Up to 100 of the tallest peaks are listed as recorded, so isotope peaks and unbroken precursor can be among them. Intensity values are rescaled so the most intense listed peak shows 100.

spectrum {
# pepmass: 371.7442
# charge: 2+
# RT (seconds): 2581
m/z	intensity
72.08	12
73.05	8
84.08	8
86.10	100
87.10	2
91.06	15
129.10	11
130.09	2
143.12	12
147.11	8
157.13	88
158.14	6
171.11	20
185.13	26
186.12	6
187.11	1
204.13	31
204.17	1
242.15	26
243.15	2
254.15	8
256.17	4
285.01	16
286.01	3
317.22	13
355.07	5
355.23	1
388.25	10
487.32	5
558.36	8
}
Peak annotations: [(147.11, "y1 +K"), (204.13, "y2 +G"), (317.22, "y3 +L"), (388.25, "y4 +A"), (487.32, "y5 +V"), (558.36, "y6 +A"), (185.13, "b2 +AL"), (256.17, "b3 +A"), (355.23, "b4 +V"), (129.10, "y1-H2O"), (130.09, "y1-NH3"), (186.12, "y2-H2O"), (187.11, "y2-NH3"), (157.13, "a2"), (143.12, "int. AV-CO"), (171.11, "int. AV"), (242.15, "int. AVA"), (72.08, "immonium V"), (84.08, "immonium K-NH3"), (86.10, "immonium L/I"), (87.10, "immonium L/I isotope"), (158.14, "a2 isotope"), (243.15, "int. AVA isotope")]
Peptide call: ALAVALGK
Estimated confidence: 0.99
Modified residues: none
Chemical formula: C34H63N9O9
Error: -1.4 ppm
Intensity explained: 88%
Neutral mass: 741.474 Da

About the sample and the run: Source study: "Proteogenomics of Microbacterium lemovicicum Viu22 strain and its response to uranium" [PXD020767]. The origin of the sample is Microbacterium sp. LEw-1055. Conditions of this sample: strain: Viu22. Protein cleavage by trypsin. The measurements were made on Q Exactive HF.